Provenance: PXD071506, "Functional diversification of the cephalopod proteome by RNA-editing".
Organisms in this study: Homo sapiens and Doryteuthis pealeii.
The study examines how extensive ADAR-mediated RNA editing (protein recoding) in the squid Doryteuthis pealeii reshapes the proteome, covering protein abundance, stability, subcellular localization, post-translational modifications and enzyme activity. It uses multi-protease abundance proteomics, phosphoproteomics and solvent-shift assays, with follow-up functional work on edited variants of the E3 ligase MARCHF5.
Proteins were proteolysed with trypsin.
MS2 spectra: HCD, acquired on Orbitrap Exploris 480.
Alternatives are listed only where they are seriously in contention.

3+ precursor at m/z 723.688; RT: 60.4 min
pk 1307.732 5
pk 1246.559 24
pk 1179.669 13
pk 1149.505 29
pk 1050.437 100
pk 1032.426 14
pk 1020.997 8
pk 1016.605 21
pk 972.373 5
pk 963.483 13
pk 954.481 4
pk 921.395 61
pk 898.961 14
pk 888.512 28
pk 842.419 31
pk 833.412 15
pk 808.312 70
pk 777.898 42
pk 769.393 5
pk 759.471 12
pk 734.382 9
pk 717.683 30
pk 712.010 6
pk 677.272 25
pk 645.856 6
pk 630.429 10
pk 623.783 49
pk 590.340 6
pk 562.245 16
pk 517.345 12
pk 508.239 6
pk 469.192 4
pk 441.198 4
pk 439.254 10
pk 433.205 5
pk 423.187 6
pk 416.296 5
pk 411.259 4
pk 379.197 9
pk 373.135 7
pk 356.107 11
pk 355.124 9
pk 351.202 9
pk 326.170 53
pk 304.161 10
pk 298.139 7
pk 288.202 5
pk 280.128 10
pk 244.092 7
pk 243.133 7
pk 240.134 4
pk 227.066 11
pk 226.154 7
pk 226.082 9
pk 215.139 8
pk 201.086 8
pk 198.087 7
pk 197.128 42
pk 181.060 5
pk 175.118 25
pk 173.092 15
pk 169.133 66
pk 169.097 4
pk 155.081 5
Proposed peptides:
* QN[+0.9840]ELESC[+57.0215]QYKEEITKLR - almost certain, 98%
Formula: C91H149N25O34S
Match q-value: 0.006
Neutral mass: 2168.042 Da
Order not shown by the fragments: none
Peak identities: 175.118 y1, 288.202 y2, 416.296 y3, 517.345 y4, 630.429 y5, 759.471 y6, 888.512 y7, 1016.605 y8, 1179.669 y9, 590.340 y9^2, 1307.732 y10, 734.382 y11^2, 777.898 y12^2, 842.419 y13^2, 898.961 y14^2, 963.483 y15^2, 1020.997 y16^2, 244.092 b2, 373.135 b3, 645.856 y10-NH3^2, 833.412 y13-H2O^2, 954.481 y15-H2O^2, 226.082 b2-H2O, 227.066 b2-NH3, 355.124 b3-H2O, 356.107 b3-NH3, 469.192 b4-NH3, 972.373 b8-H2O, 717.683 prec-H2O^3